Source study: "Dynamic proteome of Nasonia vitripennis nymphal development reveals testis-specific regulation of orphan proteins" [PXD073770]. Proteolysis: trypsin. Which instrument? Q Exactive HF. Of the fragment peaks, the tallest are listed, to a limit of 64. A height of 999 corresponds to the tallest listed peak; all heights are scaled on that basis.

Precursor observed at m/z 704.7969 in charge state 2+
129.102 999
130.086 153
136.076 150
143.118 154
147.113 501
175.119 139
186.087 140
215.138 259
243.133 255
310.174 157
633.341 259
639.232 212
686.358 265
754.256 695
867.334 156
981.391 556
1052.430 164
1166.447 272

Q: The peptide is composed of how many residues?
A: It contains 12 residues.

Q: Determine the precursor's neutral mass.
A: It is 1407.579 Da, since (m/z − 1.00728) × 2 gives that value.

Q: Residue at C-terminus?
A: It is arginine (R).

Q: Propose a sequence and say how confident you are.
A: {"LENANLDC[Carbamidomethyl]C[Carbamidomethyl]SGR": "fairly confident"}

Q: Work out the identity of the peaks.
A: y(1) at 175.119, internal NA at 186.087, a(2) at 215.138, b(2) at 243.133, y(5) at 639.232, y(6) at 754.256, y(7) at 867.334, y(8) at 981.391, y(9) at 1052.430, y(10) at 1166.447

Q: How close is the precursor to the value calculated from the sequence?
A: Error in ppm: -5.6 (calculated m/z 704.8008).